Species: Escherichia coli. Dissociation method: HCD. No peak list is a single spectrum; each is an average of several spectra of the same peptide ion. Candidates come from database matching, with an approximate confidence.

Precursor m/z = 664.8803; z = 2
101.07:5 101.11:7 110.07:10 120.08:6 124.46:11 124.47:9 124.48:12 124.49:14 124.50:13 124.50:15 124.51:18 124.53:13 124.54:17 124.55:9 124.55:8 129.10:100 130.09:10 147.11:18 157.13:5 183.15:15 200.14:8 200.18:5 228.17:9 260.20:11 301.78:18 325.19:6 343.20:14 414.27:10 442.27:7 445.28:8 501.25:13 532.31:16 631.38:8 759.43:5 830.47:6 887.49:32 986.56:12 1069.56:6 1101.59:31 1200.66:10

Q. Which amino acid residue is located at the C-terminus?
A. Lysine, K.

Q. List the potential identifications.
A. KVDVGAQVSGQLK
Probability correct: 0.99

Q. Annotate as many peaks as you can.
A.
* 101.07 = immonium Q
* 101.11 = a1
* 129.10 = y1-H2O
* 130.09 = y1-NH3
* 147.11 = y1
* 200.18 = a2
* 228.17 = b2
* 260.20 = y2
* 325.19 = b3-H2O
* 343.20 = b3
* 414.27 = a4
* 442.27 = b4
* 445.28 = y4
* 532.31 = y5
* 631.38 = y6
* 759.43 = y7
* 830.47 = y8
* 887.49 = y9
* 986.56 = y10
* 1069.56 = b11
* 1101.59 = y11
* 1200.66 = y12